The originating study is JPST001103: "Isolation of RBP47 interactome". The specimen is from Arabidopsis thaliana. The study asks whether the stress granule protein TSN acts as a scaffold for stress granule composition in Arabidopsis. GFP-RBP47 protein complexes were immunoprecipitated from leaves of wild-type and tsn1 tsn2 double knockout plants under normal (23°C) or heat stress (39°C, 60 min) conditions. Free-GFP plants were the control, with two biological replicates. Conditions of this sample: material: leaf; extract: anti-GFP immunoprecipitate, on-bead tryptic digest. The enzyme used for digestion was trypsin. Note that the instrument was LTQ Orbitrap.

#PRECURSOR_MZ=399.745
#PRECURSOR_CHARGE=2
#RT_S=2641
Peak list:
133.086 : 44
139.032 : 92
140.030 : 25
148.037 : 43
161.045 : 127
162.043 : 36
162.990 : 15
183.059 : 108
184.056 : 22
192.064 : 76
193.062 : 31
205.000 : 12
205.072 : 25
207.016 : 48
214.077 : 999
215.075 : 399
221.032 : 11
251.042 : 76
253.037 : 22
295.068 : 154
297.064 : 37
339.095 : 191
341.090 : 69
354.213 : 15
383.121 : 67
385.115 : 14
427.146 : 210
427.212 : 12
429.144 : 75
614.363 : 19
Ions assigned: {"y3-NH3": 354.213}
Top hit: LLSGGVPR
Confidence: weak
Not ruled out: none
Neutral mass: 797.475 Da